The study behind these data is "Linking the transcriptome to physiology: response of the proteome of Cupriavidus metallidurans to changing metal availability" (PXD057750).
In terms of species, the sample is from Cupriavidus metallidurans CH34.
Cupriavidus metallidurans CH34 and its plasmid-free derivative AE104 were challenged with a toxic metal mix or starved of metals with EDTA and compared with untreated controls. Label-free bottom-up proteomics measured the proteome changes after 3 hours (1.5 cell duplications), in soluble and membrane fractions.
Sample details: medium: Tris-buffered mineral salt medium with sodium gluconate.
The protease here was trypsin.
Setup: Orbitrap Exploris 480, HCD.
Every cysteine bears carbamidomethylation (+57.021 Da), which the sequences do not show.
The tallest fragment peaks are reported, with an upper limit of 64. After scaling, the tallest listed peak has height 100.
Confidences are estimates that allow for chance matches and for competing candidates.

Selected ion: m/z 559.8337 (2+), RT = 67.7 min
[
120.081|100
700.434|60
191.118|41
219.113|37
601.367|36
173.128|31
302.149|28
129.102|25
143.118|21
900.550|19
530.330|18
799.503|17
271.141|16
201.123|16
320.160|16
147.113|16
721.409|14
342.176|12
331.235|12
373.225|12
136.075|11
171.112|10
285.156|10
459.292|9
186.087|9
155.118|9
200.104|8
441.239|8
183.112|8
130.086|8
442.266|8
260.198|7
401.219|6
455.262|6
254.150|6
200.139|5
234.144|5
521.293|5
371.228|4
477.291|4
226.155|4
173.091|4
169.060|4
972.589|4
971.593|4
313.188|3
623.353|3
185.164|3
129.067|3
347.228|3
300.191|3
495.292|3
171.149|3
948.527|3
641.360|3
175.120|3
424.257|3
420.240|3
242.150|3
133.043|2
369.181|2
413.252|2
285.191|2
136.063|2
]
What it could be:
#1 FATVVAAQALK 99%
Modified residues: none; Chemical formula: C52H87N13O14; Error: +2.9 ppm; Backbone bonds with an ion: 10 of 10; Source protein: Acyl-CoA dehydrogenase (Rmet_0945, Q1LPU5); Location: 88-98; Measured neutral mass: 1117.653 Da; Peptide ends: one end was not made by the enzyme; Stretches of unproven order: none
Annotation: y1 147.11, y2 260.20, y3 331.24, y4 459.29, y5 530.33, y6 601.37, y7 700.43, y8 799.50, y9 900.55, y10 971.59, b2 219.11, b3 320.16, y1-H2O 129.10, y1-NH3 130.09, y4-NH3 442.27, y10-H2O 2+ 477.29, b3-H2O 302.15, b4-H2O 401.22, a2 191.12, internal-VA-CO 143.12, internal-VA 171.11, internal-AT 173.09, internal-TV-CO 173.13, internal-TV-H2O 183.11, internal-AQ 200.10, internal-TV 201.12, internal-VAA 242.15, internal-AAQ 271.14, internal-TVV 300.19, internal-QAL 313.19, internal-AAQA 342.18, internal-ATVV 371.23, imm F 120.08, y10 iso1 972.59